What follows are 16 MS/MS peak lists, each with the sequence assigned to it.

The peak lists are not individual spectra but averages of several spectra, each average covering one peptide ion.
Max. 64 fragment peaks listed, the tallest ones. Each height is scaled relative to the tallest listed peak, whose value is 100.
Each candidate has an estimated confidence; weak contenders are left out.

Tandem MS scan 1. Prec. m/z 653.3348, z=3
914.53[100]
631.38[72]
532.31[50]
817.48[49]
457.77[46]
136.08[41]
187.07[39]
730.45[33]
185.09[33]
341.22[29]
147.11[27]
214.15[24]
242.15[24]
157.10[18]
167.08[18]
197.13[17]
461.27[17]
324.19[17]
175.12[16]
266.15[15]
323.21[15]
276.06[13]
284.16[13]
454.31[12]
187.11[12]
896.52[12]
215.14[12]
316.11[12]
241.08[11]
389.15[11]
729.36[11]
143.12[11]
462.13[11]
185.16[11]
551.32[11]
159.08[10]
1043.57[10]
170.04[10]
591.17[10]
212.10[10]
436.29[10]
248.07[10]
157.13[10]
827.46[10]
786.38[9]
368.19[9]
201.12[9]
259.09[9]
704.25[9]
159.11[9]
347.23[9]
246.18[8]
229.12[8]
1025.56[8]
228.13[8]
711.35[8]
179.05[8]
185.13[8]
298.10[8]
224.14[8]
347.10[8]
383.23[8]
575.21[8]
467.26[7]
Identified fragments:
ion	m/z
y9	914.53
y6	631.38
y5	532.31
y8	817.48
y9++	457.77
int(GE)	187.07
y7	730.45
int(PS)	185.09
b3	341.22
y1	147.11
a2	214.15
b2	242.15
int(PS-CO)	157.10
int(PS-H2O)	167.08
y4	461.27
b3-NH3	324.19
int(PSV-H2O)	266.15
b3-H2O	323.21
int(N(deam)C(cam))	276.06
int(PSV)	284.16
b4	454.31
int(SV)	187.11
y9-H2O	896.52
int(GEE)	316.11
int(EE-H2O)	241.08
int(LN(deam)C(cam))	389.15
b6	729.36
int(N(deam)C(cam)GE)	462.13
b5-H2O	551.32
int(GE-CO)	159.08
y10	1043.57
b4-H2O	436.29
int(N(deam)C(cam)-CO)	248.07
b7	786.38
int(TV)	201.12
int(EE)	259.09
int(SV-CO)	159.11
y3	347.23
y2	246.18
int(LN(deam))	229.12
y10-H2O	1025.56
b6-H2O	711.35
int(GEE-H2O)	298.10
b2-H2O	224.14
int(C(cam)GE)	347.10
int(PSVV)	383.23
Likeliest peptide: QIVLN(deam)C(cam)GEEPSVVANTVK (99%)
Modifications: deamidation on N5 and carbamidomethylation on C6; Elemental formula: C83H140N22O30S

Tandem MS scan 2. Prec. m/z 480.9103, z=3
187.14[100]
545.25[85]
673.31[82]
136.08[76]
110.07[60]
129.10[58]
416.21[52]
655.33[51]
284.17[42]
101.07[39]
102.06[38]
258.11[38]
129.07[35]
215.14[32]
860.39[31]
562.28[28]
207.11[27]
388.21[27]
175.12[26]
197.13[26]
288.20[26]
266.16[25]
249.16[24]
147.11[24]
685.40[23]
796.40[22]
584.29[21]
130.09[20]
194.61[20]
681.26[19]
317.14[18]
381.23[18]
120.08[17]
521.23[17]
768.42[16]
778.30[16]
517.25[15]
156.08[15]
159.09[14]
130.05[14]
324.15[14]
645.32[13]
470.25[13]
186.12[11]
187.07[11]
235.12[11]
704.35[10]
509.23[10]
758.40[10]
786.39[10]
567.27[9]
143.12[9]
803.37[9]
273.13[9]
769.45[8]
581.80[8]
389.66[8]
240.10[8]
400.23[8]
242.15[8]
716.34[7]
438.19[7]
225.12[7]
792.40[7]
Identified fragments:
ion	m/z
b4	545.25
b5	673.31
immonium H	110.07
y1-H2O	129.10
b3	416.21
y5	655.33
y2	284.17
immonium Q	101.07
immonium E	102.06
a3	388.21
y2-H2O	266.16
y1	147.11
y4	584.29
y1-NH3	130.09
b2	317.14
y6	768.42
a4	517.25
immonium W	159.09
a5	645.32
y3	470.25
int(ANWH)	509.23
a6	758.40
b6	786.39
y4-NH3	567.27
b4++	273.13
int(NWH)	438.19
Likeliest peptide: RC(cam)VEQLANWHK (99%)
Modifications: carbamidomethylation on C2; Elemental formula: C62H97N21O17S

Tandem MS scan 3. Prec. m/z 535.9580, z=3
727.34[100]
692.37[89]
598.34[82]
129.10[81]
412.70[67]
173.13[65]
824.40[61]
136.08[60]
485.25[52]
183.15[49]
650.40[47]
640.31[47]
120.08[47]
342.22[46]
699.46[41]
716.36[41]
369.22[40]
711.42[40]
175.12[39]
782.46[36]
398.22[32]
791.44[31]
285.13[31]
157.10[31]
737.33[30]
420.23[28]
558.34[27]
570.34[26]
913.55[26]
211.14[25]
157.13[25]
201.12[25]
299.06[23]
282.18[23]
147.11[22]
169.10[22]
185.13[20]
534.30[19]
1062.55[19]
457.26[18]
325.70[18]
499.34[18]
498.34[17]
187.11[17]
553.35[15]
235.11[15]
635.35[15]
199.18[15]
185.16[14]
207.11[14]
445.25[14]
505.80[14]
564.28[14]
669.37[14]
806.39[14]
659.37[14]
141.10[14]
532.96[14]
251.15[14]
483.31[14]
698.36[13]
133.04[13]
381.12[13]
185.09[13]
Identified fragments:
ion	m/z
y7	692.37
y1-H2O	129.10
immonium Y	136.08
a2	183.15
b7	716.36
y8	791.44
b2	211.14
b3	282.18
y1	147.11
y5	534.30
y11	1062.55
y6	635.35
b4	445.25
y14++	698.36
Likeliest peptide: PLAYVGDVVGTGSSRK (99%)
Modifications: none; Elemental formula: C70H116N20O23

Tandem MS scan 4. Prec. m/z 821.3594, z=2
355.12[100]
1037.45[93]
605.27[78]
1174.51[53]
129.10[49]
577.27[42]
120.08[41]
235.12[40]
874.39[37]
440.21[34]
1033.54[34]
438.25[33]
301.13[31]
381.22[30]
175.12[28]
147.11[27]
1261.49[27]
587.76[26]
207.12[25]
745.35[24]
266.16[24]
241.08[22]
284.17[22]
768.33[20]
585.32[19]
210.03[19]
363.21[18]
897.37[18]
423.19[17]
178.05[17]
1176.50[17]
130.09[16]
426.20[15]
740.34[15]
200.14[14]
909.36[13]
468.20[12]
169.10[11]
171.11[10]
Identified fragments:
ion	m/z
b3	355.12
y8	1037.45
b5	605.27
y9	1174.51
y1-H2O	129.10
a5	577.27
immonium F	120.08
int(PH)	235.12
y7	874.39
a4	440.21
y4	438.25
int(HY)	301.13
y3	381.22
y1	147.11
b10	1261.49
y9++	587.76
int(PH-CO)	207.12
y6	745.35
y2-H2O	266.16
b2	241.08
y2	284.17
b6	768.33
y5	585.32
y3-H2O	363.21
b7	897.37
y1-NH3	130.09
a6	740.34
b4	468.20
Likeliest peptide: Q(pyro)ENIHYEC(cam)FGPHK (99%)
Modifications: cyclisation to pyroglutamate on Q1 and carbamidomethylation on C8; Elemental formula: C73H100N20O22S

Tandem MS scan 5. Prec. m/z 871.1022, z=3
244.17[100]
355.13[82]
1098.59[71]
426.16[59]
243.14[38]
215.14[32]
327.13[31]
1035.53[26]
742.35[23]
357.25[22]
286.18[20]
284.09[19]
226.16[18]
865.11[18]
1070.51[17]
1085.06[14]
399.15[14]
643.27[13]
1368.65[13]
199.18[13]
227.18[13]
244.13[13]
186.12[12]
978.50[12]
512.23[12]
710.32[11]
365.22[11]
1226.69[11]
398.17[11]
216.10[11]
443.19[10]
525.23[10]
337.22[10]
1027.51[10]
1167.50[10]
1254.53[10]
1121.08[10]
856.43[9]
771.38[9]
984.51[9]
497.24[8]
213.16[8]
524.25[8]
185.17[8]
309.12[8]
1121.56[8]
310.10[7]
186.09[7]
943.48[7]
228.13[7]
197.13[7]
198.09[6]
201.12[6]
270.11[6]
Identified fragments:
ion	m/z
y2	244.17
b4-NH3	355.13
y10	1098.59
b5-NH3	426.16
int(EI)	243.14
int(EI-CO)	215.14
y19++	1035.53
y3	357.25
b3-NH3	284.09
y2-H2O	226.16
precursor-H2O+++	865.11
y20++	1085.06
int(PGDE)	399.15
int(PGDEIM)	643.27
int(EI) isotope	244.13
y18++	978.50
int(PGDEI)	512.23
b8-NH3	710.32
y11	1226.69
a2	216.10
b5	443.19
b6-NH3	525.23
b12-H2O	1167.50
b13-H2O	1254.53
y9-NH3	984.51
int(VL)	213.16
b6-H2O	524.25
int(VL-CO)	185.17
int(NA)	186.09
int(SL)	201.12
int(PGD)	270.11
Likeliest peptide: QN(deam)GAAVNAEDVDSLKPGDEIMVLPK (90%)
Modifications: deamidation on N2; Elemental formula: C111H183N29O41S

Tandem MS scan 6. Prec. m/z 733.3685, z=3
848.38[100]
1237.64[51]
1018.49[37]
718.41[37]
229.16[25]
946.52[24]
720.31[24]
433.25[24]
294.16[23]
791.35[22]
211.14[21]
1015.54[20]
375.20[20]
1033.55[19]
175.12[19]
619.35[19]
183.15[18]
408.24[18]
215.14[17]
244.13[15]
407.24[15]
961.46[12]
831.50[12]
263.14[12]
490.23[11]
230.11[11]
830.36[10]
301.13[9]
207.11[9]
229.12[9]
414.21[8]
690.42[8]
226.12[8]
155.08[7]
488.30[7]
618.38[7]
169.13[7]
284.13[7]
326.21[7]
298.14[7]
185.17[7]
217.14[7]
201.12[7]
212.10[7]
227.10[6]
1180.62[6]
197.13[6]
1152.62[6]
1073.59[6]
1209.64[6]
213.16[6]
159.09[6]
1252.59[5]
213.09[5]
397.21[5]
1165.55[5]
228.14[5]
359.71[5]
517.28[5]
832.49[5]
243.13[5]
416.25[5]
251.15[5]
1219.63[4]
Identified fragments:
ion	m/z
y8	848.38
b11	1237.64
y10	1018.49
b6	718.41
b8	946.52
y6	720.31
y7	791.35
b9-H2O	1015.54
int(FGIG)	375.20
b9	1033.55
y1	175.12
b7-H2O++	407.24
y9	961.46
y4	490.23
int(GAT)	230.11
y8-H2O	830.36
y5-H2O++	301.13
int(LD)	229.12
a6	690.42
b4	488.30
int(VL-CO)	185.17
int(LD-CO)	201.12
int(GAT-H2O)	212.10
b10	1180.62
a10	1152.62
a11	1209.64
int(VL)	213.16
y12	1252.59
y11	1165.55
int(GIG)	228.14
b6++	359.71
b9++	517.28
b7++	416.25
b11-H2O	1219.63
Likeliest peptide: RAFIMVLDSFGIGATEDAER (99%)
Modifications: none; Elemental formula: C96H152N26O31S

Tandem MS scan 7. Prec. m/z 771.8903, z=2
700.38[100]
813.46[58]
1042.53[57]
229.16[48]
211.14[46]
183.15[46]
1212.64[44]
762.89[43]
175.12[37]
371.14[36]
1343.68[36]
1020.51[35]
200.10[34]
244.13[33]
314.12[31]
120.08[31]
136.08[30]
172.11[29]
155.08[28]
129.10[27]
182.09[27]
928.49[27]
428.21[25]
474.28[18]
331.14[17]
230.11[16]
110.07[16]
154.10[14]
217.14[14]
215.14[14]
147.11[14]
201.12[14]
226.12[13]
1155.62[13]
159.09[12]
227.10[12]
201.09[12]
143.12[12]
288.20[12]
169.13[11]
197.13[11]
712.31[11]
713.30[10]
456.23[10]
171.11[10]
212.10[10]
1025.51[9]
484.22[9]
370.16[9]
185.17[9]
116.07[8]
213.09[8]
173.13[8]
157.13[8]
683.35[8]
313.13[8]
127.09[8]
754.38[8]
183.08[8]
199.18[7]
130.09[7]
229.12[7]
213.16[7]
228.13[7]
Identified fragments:
ion	m/z
y5	700.38
y6	813.46
y8	1042.53
int(LP)	211.14
int(LP-CO)	183.15
y10	1212.64
precursor-H2O++	762.89
y1	175.12
b4-NH3	371.14
y11	1343.68
b2	200.10
b3-NH3	314.12
a2	172.11
b2-H2O	182.09
y7	928.49
y3	474.28
b3	331.14
int(DL-CO)	201.12
y9	1155.62
immonium W	159.09
int(PE)	227.10
int(GL-CO)	143.12
y2	288.20
b7-H2O	712.31
b7-NH3	713.30
int(GL)	171.11
y8-NH3	1025.51
b5-NH3	484.22
b4-H2O	370.16
y5-NH3	683.35
b3-H2O	313.13
b2-NH3	183.08
int(DL)	229.12
int(LN)	228.13
Likeliest peptide: QAMGLNDLPEWLR (99%)
Modifications: none; Elemental formula: C68H107N19O20S

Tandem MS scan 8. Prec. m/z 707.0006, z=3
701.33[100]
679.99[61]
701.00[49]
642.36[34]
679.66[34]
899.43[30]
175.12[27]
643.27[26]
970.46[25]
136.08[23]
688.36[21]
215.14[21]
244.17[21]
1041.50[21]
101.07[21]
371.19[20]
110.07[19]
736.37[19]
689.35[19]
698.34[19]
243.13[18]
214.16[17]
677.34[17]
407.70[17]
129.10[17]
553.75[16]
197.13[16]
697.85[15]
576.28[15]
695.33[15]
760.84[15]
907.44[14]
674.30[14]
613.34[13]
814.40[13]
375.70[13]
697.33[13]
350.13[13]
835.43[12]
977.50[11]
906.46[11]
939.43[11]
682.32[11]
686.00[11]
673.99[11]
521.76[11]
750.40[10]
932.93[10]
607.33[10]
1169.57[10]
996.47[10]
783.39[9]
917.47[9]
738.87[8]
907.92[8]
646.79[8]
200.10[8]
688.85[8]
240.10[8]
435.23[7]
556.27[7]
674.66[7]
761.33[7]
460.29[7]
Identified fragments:
ion	m/z
precursor-NH3+++	701.33
precursor-H2O+++	701.00
b15++	899.43
y1	175.12
immonium Y	136.08
a1	101.07
immonium H	110.07
a2	214.16
y5	677.34
y6++	407.70
y8++	553.75
y12++	760.84
y5-CH4SO	613.34
y6	814.40
y6-CH4SO++	375.70
int(ADY)	350.13
y15++	939.43
y8-CH4SO++	521.76
y6-CH4SO	750.40
b9-NH3	996.47
y10++	646.79
y3	435.23
y12++ isotope	761.33
Likeliest peptide: QLDNKDIADYEHNQLM(ox)R (99%)
Modifications: oxidation on M16; Elemental formula: C88H139N27O32S

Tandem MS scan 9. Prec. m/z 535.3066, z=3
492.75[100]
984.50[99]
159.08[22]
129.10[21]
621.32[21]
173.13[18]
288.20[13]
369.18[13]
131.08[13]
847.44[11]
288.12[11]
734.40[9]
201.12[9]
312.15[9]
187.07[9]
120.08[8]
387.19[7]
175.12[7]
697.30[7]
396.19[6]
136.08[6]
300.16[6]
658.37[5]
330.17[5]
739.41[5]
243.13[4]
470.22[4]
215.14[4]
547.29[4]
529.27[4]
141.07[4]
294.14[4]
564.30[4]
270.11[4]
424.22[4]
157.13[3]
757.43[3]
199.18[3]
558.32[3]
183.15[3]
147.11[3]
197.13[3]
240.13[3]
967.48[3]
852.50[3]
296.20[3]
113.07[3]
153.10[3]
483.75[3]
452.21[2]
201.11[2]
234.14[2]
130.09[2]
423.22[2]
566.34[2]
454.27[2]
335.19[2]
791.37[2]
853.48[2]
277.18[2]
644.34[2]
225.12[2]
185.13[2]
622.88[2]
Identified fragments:
ion	m/z
y1-H2O	129.10
y7	621.32
y8	734.40
immonium F	120.08
b7-H2O	739.41
b5	547.29
b5-H2O	529.27
y6	564.30
b7	757.43
y1	147.11
b8-H2O	852.50
y2	234.14
y1-NH3	130.09
y3	335.19
b8-NH3	853.48
b6	644.34
Likeliest peptide: QGFTIPLLIGGATTSK (90%)
Modifications: none; Elemental formula: C73H122N18O22

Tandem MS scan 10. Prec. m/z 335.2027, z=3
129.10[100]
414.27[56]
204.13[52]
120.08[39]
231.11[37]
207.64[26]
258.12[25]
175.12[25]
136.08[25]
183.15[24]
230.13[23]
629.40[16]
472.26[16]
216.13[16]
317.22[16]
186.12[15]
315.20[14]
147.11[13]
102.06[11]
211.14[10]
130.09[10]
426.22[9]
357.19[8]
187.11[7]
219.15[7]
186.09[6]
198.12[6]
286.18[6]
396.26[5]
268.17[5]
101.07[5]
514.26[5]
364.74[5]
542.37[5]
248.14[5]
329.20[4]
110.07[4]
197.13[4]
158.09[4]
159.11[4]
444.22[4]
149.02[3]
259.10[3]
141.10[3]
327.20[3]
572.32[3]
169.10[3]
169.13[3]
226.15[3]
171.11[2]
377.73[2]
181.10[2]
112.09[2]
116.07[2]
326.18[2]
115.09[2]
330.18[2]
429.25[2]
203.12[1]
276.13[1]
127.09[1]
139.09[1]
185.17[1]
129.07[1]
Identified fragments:
ion	m/z
y1-H2O	129.10
y4	414.27
y2	204.13
immonium F	120.08
y4++	207.64
b2-H2O	258.12
int(PI-CO)	183.15
y6	629.40
int(SK)	216.13
y3	317.22
y2-H2O	186.12
y6++	315.20
y1	147.11
int(PI)	211.14
y1-NH3	130.09
b3-H2O	357.19
y2-NH3	187.11
int(SK-H2O)	198.12
y4-H2O	396.26
int(PIG)	268.17
a1	101.07
y7++	364.74
y5	542.37
a2	248.14
precursor-H2O+++	329.20
y3++	159.11
b4-H2O	444.22
b2-NH3	259.10
b5-H2O	572.32
int(KP)	226.15
int(IG)	171.11
b8++	429.25
b2	276.13
Likeliest peptide: QFVSKPIGK (99%)
Modifications: none; Elemental formula: C47H78N12O12

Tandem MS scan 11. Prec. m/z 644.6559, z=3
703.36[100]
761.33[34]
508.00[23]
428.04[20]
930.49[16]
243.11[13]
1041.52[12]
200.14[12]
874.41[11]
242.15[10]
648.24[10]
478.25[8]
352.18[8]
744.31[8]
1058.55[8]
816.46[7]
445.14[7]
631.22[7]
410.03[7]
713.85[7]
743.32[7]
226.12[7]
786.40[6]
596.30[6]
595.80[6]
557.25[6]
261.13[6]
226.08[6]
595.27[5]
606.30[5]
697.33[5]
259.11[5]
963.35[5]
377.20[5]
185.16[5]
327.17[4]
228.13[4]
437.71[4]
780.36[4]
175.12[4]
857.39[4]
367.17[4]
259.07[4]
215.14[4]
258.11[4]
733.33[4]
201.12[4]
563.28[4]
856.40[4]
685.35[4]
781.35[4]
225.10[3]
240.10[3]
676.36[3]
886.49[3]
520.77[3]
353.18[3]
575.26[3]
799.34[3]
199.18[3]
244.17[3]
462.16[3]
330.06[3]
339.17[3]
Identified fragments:
ion	m/z
y6	703.36
b6	761.33
y8	930.49
int(QN)	243.11
y9-NH3	1041.52
int(NI-CO)	200.14
b7	874.41
int(IQ)	242.15
b5	648.24
y4	478.25
y6++	352.18
b6-NH3	744.31
y9	1058.55
b4-NH3	445.14
b5-NH3	631.22
b6-H2O	743.32
int(PQ)	226.12
int(PQTTE)	557.25
y5	606.30
b6-CH4SO	697.33
y3	377.20
int(PQT)	327.17
int(NI)	228.13
b7-NH3	857.39
b2-NH3	259.07
a6	733.33
b7-H2O	856.40
y6-H2O	685.35
y9-H2O++	520.77
b4	462.16
Likeliest peptide: QM(ox)ADWLIQNIPQTTEK (99%)
Modifications: oxidation on M2; Elemental formula: C84H134N22O28S

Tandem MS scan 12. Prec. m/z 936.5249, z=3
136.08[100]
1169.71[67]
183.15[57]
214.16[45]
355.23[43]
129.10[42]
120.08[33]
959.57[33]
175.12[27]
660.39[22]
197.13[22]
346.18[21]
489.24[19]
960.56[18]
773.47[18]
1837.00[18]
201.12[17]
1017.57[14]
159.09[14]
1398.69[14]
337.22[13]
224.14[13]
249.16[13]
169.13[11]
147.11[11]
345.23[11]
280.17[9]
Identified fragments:
ion	m/z
immonium Y	136.08
y11	1169.71
a2	214.16
b3	355.23
y9	959.57
y1	175.12
y6	660.39
int(PIYD)	489.24
y9 isotope	960.56
y7	773.47
y16	1837.00
int(LS)	201.12
b3-H2O	337.22
b2-H2O	224.14
y3	345.23
Likeliest peptide: QLLPIYDKPMIYYPLSVLMLAGIR (90%)
Modifications: none; Elemental formula: C134H215N29O32S2

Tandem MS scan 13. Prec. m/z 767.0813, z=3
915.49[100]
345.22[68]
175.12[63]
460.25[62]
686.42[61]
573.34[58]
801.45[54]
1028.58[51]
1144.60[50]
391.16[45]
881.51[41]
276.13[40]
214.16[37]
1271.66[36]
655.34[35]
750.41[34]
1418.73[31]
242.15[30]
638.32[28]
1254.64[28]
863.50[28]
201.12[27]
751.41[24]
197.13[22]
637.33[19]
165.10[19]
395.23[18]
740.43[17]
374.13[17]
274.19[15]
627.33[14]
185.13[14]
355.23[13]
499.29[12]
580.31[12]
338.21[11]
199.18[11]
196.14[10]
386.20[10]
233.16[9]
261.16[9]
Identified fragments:
ion	m/z
y8	915.49
y3	345.22
y1	175.12
y4	460.25
y6	686.42
y5	573.34
y7	801.45
b10	1028.58
int(FQD)	391.16
b9	881.51
int(FQ)	276.13
a2	214.16
b12	1271.66
b7	655.34
b8-H2O	750.41
y12	1418.73
b2	242.15
b7-NH3	638.32
b12-NH3	1254.64
b9-H2O	863.50
b8-H2O isotope	751.41
b7-H2O	637.33
b4-NH3	395.23
y2	274.19
y11-H2O++	627.33
b3	355.23
b6-H2O	580.31
b3-NH3	338.21
int(IF-CO)	233.16
int(IF)	261.16
Likeliest peptide: QIIGADGLIFQDLNDLIDAVR (99%)
Modifications: none; Elemental formula: C102H167N27O33

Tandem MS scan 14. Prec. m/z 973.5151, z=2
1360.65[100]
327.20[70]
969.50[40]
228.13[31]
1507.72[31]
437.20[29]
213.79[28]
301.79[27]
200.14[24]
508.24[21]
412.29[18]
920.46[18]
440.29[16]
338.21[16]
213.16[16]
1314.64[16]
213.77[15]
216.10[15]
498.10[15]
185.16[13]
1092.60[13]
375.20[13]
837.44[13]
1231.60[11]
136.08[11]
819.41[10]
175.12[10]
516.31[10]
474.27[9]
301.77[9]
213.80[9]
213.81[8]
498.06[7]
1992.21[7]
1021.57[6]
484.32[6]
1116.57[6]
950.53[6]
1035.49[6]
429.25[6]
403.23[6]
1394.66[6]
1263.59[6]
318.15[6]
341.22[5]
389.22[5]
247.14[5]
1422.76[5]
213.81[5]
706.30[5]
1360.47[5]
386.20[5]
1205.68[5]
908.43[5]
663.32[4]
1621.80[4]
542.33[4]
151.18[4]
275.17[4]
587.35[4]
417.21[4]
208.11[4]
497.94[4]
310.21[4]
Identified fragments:
ion	m/z
b4-NH3	437.20
b5-NH3	508.24
y10	1092.60
y7	837.44
immonium Y	136.08
y4	516.31
y9	1021.57
y8	950.53
y3	403.23
y3-NH3	386.20
y11	1205.68
b9-NH3	908.43
y2	275.17
b2-H2O	208.11
Likeliest peptide: QPLDASELAALSAYIQQK (90%)
Modifications: none; Elemental formula: C86H140N22O29

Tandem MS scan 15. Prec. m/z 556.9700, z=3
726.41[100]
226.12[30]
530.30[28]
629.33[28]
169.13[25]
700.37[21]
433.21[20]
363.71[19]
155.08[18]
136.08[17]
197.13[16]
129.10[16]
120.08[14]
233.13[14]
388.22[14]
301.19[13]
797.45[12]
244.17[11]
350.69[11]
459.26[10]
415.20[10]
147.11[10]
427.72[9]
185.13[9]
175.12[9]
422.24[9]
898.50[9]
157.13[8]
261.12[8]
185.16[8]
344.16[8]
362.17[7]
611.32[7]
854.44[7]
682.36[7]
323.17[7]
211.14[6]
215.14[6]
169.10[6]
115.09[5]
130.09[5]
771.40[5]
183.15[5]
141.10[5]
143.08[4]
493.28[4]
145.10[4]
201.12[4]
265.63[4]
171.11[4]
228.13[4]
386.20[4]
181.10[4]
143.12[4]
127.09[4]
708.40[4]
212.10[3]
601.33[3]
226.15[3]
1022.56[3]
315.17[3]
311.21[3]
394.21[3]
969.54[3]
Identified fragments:
ion	m/z
y8	726.41
y6	530.30
b6	629.33
int(PV-CO)	169.13
b7	700.37
b4	433.21
y8++	363.71
int(GP)	155.08
immonium Y	136.08
int(PV)	197.13
y1-H2O	129.10
a2	233.13
y4	388.22
y3	301.19
y9	797.45
y2	244.17
y5	459.26
b4-H2O	415.20
y1	147.11
y10	898.50
b2	261.12
b3-H2O	344.16
b3	362.17
b6-H2O	611.32
b9-H2O	854.44
b7-H2O	682.36
int(AP)	169.10
int(AA-CO)	115.09
y1-NH3	130.09
b8	771.40
int(AP-CO)	141.10
int(AA)	143.08
int(VA)	171.11
int(VA-CO)	143.12
int(GP-CO)	127.09
y8-H2O	708.40
a6	601.33
y2-H2O	226.15
int(AATA)	315.17
y11	969.54
Likeliest peptide: PYTAPVAATAPVAASGPK (99%)
Modifications: none; Elemental formula: C76H121N19O23

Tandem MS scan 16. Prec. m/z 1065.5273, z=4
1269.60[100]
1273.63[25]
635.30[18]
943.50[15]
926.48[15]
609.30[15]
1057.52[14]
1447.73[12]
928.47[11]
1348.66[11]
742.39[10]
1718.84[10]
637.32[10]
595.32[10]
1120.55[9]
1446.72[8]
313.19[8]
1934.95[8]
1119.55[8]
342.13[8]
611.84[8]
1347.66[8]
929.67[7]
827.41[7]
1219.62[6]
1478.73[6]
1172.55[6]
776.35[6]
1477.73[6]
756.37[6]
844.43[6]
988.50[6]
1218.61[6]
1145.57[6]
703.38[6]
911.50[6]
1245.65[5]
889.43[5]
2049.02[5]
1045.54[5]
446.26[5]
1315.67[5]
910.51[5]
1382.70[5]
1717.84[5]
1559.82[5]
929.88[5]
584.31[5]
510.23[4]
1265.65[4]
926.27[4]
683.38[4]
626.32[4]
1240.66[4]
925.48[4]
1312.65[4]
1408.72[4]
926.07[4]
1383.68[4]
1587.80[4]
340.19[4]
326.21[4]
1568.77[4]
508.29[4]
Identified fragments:
ion	m/z
y10	1269.60
y10++	635.30
b9	943.50
b9-NH3	926.48
b6-NH3	609.30
y8	1057.52
y7	928.47
y6	742.39
y5	595.32
int(PDE)	342.13
b8-NH3	827.41
y9	1172.55
b7-NH3	756.37
b8	844.43
b5-NH3	510.23
y4	508.29
Likeliest peptide: QNGLNVFAVPTVLLSNTPHYDTFYGGAIPDEWFSGYLR (90%)
Modifications: none; Elemental formula: C199H284N48O57

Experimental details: organism=Escherichia coli. Ion dissociation was performed by HCD.